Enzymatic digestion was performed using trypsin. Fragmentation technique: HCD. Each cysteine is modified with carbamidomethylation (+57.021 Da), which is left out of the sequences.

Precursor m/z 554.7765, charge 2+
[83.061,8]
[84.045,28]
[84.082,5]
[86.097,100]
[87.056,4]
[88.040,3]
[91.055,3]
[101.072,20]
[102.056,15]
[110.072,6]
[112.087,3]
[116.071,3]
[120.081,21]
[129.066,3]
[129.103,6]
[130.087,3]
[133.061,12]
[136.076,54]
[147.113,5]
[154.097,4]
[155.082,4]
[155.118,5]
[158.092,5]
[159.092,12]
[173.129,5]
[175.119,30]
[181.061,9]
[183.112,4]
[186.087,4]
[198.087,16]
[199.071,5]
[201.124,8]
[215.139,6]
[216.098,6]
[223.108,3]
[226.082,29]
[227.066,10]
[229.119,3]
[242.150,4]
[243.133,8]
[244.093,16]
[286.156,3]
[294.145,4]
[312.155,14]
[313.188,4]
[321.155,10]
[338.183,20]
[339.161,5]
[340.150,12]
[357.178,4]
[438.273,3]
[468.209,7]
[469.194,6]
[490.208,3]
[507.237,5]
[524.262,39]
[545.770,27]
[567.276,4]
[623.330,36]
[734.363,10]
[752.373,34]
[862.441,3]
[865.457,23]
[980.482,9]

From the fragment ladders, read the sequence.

The 2+ precursor ion, m/z 554.7765, has neutral mass 1107.538 Da.

The y ions, taken from the C-terminus, build up from water plus a proton (19.018):
y1 175.119: +156.101 = R
y2 338.183: +163.064 = Y
y3 524.262: +186.079 = W
y4 623.330: +99.068 = V
y5 752.373: +129.043 = E
y6 865.457: +113.084 = L/I
y7 980.482: +115.025 = D
Last y ion to whole peptide (MH+): 128.06 = Q

b series, N-terminal end first, starting from the mass of a proton (1.007):
b2 244.093: +243.086 = a mass that would fit D + Q, or E + N, or G + W
b3 357.178: +113.085 = L/I

The peptide in the match is QDIEVWYR, at 1107.535 Da by calculation. Note that the steps do not separate L from I.

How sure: 0.99
What each peak is: imm. E-H2O = 84.045 | imm. L/I = 86.097 | imm. D = 88.040 | a1 = 101.072 | imm. E = 102.056 | imm. R-NH3 = 112.087 | imm. Y = 136.076 | y1-NH3 = 158.092 | imm. W = 159.092 | y1 = 175.119 | internal DI-CO = 201.124 | internal IE-CO = 215.139 | a2 = 216.098 | b2-H2O = 226.082 | b2-NH3 = 227.066 | internal DI = 229.119 | internal IE = 243.133 | b2 = 244.093 | internal VW = 286.156 | y2-NH3 = 321.155 | y2 = 338.183 | b3-NH3 = 340.150 | b3 = 357.178 | b4-H2O = 468.209 | b4-NH3 = 469.194 | y3-NH3 = 507.237 | y3 = 524.262 | parent-H2O(2+) = 545.770 | b5-H2O = 567.276 | y4 = 623.330 | y5-H2O = 734.363 | y5 = 752.373 | y6 = 865.457 | y7 = 980.482